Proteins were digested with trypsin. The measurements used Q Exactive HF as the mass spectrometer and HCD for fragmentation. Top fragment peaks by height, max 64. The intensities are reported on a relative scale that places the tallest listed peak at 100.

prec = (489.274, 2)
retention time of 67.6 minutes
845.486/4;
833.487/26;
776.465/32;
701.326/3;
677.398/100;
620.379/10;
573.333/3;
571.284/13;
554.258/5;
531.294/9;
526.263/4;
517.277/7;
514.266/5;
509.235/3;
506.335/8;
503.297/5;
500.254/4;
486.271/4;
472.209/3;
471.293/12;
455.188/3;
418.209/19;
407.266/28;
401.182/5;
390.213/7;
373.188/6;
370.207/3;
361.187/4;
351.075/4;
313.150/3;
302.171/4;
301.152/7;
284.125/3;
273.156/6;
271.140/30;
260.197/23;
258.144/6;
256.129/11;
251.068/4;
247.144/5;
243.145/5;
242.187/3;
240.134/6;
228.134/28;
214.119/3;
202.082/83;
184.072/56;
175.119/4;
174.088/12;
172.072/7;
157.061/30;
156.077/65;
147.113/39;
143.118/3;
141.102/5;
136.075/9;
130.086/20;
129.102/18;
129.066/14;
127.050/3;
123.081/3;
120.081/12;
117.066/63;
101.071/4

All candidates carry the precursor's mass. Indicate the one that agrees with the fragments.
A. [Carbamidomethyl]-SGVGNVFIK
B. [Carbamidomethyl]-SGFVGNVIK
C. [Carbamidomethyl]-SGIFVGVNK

It is A, [Carbamidomethyl]-SGVGNVFIK.

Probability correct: 0.85
Annotated peaks:
117.066	a1
120.081	immonium F
129.102	y1-H2O
130.086	y1-NH3
147.113	y1
172.072	int. GN
174.088	a2
184.072	b2-H2O
202.082	b2
214.119	int. NV
242.187	y2-H2O
247.144	int. VF
260.197	y2
271.140	int. VGN
273.156	a3
301.152	b3
361.187	int. NVF
370.207	int. VGNV
407.266	y3
418.209	int. GNVF
455.188	b5-NH3
472.209	b5
506.335	y4
554.258	b6-NH3
571.284	b6
620.379	y5
677.398	y6
701.326	b7-NH3
776.465	y7
833.487	y8